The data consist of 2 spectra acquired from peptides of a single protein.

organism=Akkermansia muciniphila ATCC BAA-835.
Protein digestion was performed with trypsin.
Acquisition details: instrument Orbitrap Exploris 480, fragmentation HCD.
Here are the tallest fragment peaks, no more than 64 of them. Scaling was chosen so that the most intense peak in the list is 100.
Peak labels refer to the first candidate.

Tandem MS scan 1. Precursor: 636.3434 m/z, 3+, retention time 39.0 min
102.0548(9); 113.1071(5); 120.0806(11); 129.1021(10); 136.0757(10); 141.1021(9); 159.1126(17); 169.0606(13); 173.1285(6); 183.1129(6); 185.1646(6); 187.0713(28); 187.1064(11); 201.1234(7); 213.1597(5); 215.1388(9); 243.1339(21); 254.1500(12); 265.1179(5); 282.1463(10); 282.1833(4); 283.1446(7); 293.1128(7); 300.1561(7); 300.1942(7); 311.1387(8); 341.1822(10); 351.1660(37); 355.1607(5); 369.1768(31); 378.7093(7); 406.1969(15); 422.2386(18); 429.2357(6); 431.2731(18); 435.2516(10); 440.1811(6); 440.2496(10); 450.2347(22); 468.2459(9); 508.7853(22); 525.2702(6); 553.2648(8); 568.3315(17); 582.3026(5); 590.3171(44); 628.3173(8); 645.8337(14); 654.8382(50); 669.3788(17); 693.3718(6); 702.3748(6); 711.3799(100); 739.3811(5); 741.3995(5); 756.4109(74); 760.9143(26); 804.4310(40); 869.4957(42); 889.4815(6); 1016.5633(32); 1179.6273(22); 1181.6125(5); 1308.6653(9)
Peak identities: y4 431.2731, y5 568.3315, y6 669.3788, y7 756.4109, y7++ 378.7093, y8 869.4957, y8++ 435.2516, y9 1016.5633, y9++ 508.7853, y10 1179.6273, y10++ 590.3171, y11 1308.6653, y11++ 654.8382, y12++ 711.3799, y13++ 760.9143, y14++ 804.4310, y16++ 889.4815, b2 187.0713, b3 300.1561, y1-H2O 129.1021, y7-NH3 739.3811, y11-H2O++ 645.8337, y12-H2O++ 702.3748, b2-H2O 169.0606, b3-H2O 282.1463, b4-H2O 369.1768, b5-H2O 468.2459, a1 102.0548, int SV-CO 159.1126, int LS-CO 173.1285, int LS-H2O 183.1129, int VL-CO 185.1646, int SV 187.1064, int LS 201.1234, int VL 213.1597, int LE-CO 215.1388, int LE 243.1339, int EY-CO 265.1179, int LSV-H2O 282.1833, int YF-CO 283.1446, int EY 293.1128, int LSV 300.1942, int YF 311.1387, int LEY 406.1969, int SVLE 429.2357, int EYF 440.1811, int LEYF 553.2648, immonium F 120.0806, immonium Y 136.0757
Peptide: EGLSVLEYFISTHGARK (90%)

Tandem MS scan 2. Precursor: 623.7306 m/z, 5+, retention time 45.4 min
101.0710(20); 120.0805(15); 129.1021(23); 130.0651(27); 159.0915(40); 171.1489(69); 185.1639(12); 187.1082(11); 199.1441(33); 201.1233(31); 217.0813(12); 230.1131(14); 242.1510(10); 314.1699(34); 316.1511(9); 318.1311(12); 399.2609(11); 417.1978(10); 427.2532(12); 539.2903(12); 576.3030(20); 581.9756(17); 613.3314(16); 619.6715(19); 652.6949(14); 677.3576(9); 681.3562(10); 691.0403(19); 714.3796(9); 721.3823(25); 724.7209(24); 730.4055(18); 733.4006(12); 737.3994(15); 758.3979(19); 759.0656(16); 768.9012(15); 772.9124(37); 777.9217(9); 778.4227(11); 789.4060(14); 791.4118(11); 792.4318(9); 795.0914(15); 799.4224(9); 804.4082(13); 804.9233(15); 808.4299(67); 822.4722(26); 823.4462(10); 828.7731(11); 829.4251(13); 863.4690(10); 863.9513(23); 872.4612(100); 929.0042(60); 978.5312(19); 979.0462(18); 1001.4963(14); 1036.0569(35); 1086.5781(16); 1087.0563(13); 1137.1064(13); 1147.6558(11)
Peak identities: y12++ 737.3994, y13++ 772.9124, y14++ 808.4299, y14+++ 539.2903, y15++ 872.4612, y15+++ 581.9756, y16++ 929.0042, y16+++ 619.6715, y17++ 978.5312, y17+++ 652.6949, y18++ 1036.0569, y18+++ 691.0403, y19++ 1086.5781, y19+++ 724.7209, y20++ 1137.1064, y20+++ 758.3979, b2 199.1441, b3 314.1699, b4 427.2532, b5 613.3314, b6 714.3796, y1-H2O 129.1021, y14-H2O++ 799.4224, y15-H2O++ 863.4690, y15-NH3++ 863.9513, a2 171.1489, a4 399.2609, int TD 217.0813, int TQ 230.1131, int IQ 242.1510, int TDV 316.1511, int TTD 318.1311, int TTDV 417.1978, immonium Q 101.0710, immonium W 159.0915
Peptide: VVDIWTQTTDVIQAALYRKLEHNEGSK (99%)

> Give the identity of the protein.
DNA-directed RNA polymerase subunit beta' (rpoC, B2UQY1).

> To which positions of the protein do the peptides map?
VVDIWTQTTDVIQAALYRKLEHNEGSK (693-719), EGLSVLEYFISTHGARK (767-783).

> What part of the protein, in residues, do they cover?
3% of the sequence (44 out of 1398 residues).